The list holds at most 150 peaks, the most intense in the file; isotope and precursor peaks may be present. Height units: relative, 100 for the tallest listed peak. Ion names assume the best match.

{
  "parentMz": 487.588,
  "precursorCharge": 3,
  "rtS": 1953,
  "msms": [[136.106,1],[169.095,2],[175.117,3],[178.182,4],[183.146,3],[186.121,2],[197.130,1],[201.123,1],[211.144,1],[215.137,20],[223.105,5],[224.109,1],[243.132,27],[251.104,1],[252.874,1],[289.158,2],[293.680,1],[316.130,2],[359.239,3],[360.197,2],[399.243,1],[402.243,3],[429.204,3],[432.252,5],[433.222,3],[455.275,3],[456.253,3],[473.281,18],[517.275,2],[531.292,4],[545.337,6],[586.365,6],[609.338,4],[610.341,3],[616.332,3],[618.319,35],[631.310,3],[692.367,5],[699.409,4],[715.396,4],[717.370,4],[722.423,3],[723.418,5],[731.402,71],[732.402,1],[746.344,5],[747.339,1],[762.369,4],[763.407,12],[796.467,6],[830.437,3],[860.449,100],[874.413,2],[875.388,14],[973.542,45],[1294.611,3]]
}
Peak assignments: 175.117 [y1]; 359.239 [y3]; 473.281 [y4]; 586.365 [y5]; 293.680 [y5++]; 715.396 [y6]; 830.437 [y7]; 433.222 [b3]; 631.310 [b5]; 746.344 [b6]; 875.388 [b7]; 456.253 [y4-NH3]
Peptide call: FREPTN[+0.9840]EINALR (probable)
Formula: C63H101N19O21; Explained intensity: 14%; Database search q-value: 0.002; Protein match: Cytochrome c oxidase subunit 4 (COX4, Q9VIQ8); Residues: 65-76; Species: Drosophila melanogaster; Precursor neutral mass: 1459.742 Da; Residues the ladder does not order: F1-E3, P4-T5, A10-L11

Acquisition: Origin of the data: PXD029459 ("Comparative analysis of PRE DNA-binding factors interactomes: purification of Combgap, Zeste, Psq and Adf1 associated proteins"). The specimen is from Drosophila melanogaster. Experimental condition: strain: S2 cells; material: nuclear extract; extract: immunoprecipitation eluate. Digestion enzyme: trypsin. The mass spectrometer was Orbitrap Fusion Lumos.